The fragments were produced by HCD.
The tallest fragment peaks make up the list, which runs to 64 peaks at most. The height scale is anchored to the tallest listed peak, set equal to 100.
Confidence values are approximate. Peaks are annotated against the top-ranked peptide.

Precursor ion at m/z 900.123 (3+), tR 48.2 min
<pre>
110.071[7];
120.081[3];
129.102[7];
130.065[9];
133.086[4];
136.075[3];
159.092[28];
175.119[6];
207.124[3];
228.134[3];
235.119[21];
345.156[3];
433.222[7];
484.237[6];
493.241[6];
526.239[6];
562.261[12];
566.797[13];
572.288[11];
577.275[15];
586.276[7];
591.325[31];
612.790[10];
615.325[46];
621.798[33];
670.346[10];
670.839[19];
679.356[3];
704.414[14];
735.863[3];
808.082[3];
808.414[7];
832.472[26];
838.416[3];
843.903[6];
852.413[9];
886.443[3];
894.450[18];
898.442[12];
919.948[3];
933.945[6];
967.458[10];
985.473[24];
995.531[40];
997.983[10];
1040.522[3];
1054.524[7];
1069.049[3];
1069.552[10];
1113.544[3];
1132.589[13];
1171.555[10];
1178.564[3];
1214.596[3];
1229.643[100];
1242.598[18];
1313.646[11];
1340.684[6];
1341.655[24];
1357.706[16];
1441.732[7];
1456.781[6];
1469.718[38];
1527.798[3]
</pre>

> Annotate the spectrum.
1229.643 is y10, 615.325 is y10++, 995.531 is y8, 1469.718 is b13, 621.798 is b11++, 591.325 is y5, 159.092 is immonium W, 832.472 is y7, 1341.655 is b12, 985.473 is b9, 235.119 is int. PH, 670.839 is y11-NH3++, 894.450 is precursor-NH3+++, 1242.598 is b11, 1357.706 is y11, 577.275 is b10-H2O++, 704.414 is y6, 1132.589 is y9, 566.797 is y9++, 898.442 is b8, 562.261 is b4, 612.790 is b11-H2O++, 997.983 is b17++, 670.346 is y11-H2O++, 967.458 is b9-H2O, 1171.555 is b10, 852.413 is b15++, 1054.524 is b18++, 808.414 is y21+++ M+1, 586.276 is b10++, 110.071 is immonium H, 433.222 is b3, 933.945 is b16++, 175.119 is y1, 1340.684 is y11-NH3, 1456.781 is y12, 843.903 is b15-NH3++, 493.241 is b9++, 526.239 is int. QPHY, 484.237 is b9-H2O++, 808.082 is y21+++, 1069.049 is y19++, 345.156 is int. ASW, 1214.596 is a11, 679.356 is y11++, 120.081 is immonium F, 207.124 is int. PH-CO, 136.075 is immonium Y, 228.134 is int. VQ, 1527.798 is y13

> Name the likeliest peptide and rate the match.
FEREPPAASWAVQPHYQLPTAFR (prob. 0.99)